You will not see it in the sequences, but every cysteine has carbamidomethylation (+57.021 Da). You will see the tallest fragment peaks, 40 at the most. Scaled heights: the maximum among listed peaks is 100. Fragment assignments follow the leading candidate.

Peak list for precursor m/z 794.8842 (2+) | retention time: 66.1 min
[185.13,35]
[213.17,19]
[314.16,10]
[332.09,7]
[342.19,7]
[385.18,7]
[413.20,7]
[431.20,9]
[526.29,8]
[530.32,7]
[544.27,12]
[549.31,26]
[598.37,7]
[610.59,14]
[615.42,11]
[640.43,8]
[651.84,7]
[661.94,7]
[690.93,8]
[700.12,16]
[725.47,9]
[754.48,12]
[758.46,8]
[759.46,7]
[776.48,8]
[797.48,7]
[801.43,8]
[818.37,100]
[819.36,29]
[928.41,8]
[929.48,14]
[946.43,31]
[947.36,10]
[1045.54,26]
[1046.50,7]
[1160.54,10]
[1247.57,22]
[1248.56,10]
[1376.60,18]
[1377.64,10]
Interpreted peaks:
549.31	y4
818.37	y7
946.43	y8
1045.54	y9
1160.54	y10
1247.57	y11
1376.60	y12
213.17	b2
342.19	b3
544.27	b5
801.43	y7-NH3
928.41	y8-H2O
929.48	y8-NH3
526.29	b5-H2O
185.13	a2
314.16	a3
615.42	a6 or y11-H2O++
819.36	y7 13C
947.36	y8 13C
1046.50	y9 13C
1248.56	y11 13C
1377.64	y12 13C
Call: VIESDVQPGDLCTR (99%)
Mods: only the fixed ones
Molecular formula: C65H109N19O25S
Explained intensity: 73%
Cleavages seen: 7 of 13
From protein: SLH domain-containing protein (LOC101254456, A0A3Q7FH76)
Organism: Solanum lycopersicum
Observed mass: 1587.754 Da
Order not shown by the fragments: V1-I2, P8-D10, L11-R14

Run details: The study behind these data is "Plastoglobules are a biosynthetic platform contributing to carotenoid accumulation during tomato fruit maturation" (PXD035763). Origin (species): Solanum lycopersicum. Sample details: strain: Micro-Tom; material: fruit plastoglobules. Enzyme used for proteolysis: trypsin. Run on Orbitrap Exploris 480. Fragment tolerance: 0.5 m/z.